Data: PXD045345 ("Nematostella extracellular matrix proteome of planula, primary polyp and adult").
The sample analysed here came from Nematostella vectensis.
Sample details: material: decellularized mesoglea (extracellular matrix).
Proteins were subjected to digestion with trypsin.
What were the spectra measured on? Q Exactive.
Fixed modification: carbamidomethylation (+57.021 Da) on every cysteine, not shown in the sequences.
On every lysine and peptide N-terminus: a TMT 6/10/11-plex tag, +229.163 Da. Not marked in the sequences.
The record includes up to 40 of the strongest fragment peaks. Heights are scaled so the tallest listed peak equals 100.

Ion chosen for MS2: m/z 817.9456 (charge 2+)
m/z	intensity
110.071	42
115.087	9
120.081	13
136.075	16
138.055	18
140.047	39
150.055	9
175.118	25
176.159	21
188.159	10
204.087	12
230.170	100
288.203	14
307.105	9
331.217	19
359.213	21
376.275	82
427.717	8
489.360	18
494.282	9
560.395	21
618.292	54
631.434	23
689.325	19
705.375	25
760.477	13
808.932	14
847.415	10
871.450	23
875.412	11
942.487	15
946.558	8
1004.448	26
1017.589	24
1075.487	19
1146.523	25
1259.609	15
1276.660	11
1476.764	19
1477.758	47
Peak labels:
m/z 376.275: y1 +K
m/z 489.360: y2 +I
m/z 560.395: y3 +A
m/z 631.434: y4 +A
m/z 760.477: y5 +E
m/z 946.558: y6 +W
m/z 1017.589: y7 +A
m/z 1276.660: y10 +GSD
m/z 359.213: b1 +E
m/z 618.292: b4 +GSD
m/z 689.325: b5 +A
m/z 875.412: b6 +W
m/z 1004.448: b7 +E
m/z 1075.487: b8 +A
m/z 1146.523: b9 +A
m/z 1259.609: b10 +I
m/z 331.217: a1
m/z 847.415: a6
m/z 808.932: p-H2O++
m/z 230.170: intact tag
Candidate: EGSDAWEAAIK
Est. probability: 99%
PTMs: only the fixed ones
Calculated monoisotopic mass: 1633.8717 Da
Precursor mass error: +3.0 ppm
Share of listed intensity explained: 58%
From protein: Dynein heavy chain, cytoplasmic (NEMVEDRAFT_v1g241316, A7RXA1)
Residues: 547-557
Taxon: Nematostella vectensis
Observed mass: 1633.877 Da